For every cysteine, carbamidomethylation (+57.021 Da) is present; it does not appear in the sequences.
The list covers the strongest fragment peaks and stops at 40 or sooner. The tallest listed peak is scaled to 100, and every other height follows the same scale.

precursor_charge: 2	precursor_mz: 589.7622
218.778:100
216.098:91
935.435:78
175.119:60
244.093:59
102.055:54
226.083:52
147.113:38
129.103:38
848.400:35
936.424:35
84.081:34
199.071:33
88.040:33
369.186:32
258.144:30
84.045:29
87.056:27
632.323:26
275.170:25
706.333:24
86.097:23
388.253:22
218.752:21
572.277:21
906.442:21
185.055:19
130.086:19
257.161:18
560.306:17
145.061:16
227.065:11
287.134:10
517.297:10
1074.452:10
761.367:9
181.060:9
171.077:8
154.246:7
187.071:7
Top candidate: NESSEDEIQK
Assignment confidence: confident, 99%
Chemical formula: C46H75N13O23 | Matched intensity: 63% | Bonds covered: 8 of 9 | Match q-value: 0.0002 | Observed mass: 1177.510 Da | Order taken from the database: N1-E2
Annotation:
216.10: a2
935.44: y8
244.09: b2
102.06: immonium E
226.08: b2-H2O
147.11: y1
129.10: y1-H2O
848.40: y7
84.08: immonium K-NH3
88.04: immonium D
258.14: y2-NH3
84.05: immonium E-H2O
87.06: a1
632.32: y5
275.17: y2
86.10: immonium L/I
388.25: y3
130.09: y1-NH3
257.16: y2-H2O
227.07: b2-NH3
517.30: y4
761.37: y6

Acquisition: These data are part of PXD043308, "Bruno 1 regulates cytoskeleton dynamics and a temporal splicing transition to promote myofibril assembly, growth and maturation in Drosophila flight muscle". The specimen is from Drosophila melanogaster. Conditions of this sample: material: flight muscle. For digestion, trypsin was used. Fragmentation: HCD; instrument: Q Exactive HF.